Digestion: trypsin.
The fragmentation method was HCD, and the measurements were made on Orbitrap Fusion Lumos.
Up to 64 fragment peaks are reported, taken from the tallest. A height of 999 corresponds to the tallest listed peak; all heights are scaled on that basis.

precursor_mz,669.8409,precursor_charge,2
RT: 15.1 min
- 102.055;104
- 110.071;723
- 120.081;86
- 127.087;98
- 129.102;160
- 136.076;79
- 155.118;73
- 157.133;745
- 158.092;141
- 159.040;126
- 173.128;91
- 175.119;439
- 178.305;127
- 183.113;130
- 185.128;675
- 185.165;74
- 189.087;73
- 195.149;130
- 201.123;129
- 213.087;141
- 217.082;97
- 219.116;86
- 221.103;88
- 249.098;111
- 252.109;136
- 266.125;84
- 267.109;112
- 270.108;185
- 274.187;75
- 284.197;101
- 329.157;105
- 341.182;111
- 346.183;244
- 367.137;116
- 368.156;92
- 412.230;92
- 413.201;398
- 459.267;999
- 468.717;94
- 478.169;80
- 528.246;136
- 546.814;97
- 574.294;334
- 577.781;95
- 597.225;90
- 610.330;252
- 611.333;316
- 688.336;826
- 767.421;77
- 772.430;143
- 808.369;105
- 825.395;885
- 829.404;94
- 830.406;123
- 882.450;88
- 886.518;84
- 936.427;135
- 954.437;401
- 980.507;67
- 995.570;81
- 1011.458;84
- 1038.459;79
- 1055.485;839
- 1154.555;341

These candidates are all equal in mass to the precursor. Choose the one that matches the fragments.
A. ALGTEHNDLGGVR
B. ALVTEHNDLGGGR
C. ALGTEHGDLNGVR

Candidate B: ALVTEHNDLGGGR. Per candidate, the matched b and y ions number 5 for A, 14 for B and 5 for C.

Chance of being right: 99%
Peaks accounted for: {"459.27": "y5", "825.40": "y8", "1055.49": "y10", "688.34": "y7", "157.13": "a2", "110.07": "imm. H", "185.13": "b2", "175.12": "y1", "954.44": "y9", "413.20": "y8²⁺", "1154.56": "y11", "574.29": "y6", "346.18": "y4", "158.09": "y1-NH3", "252.11": "internal HN", "528.25": "y10²⁺", "936.43": "y9-H2O", "183.11": "internal VT-H2O", "201.12": "internal VT", "367.14": "internal HND", "267.11": "internal EH", "249.10": "internal EH-H2O", "329.16": "y4-NH3", "808.37": "y8-NH3", "102.06": "imm. E", "284.20": "b3", "577.78": "y11²⁺", "468.72": "y9-H2O²⁺", "368.16": "internal TEH", "173.13": "internal VT-CO", "1038.46": "y10-NH3"}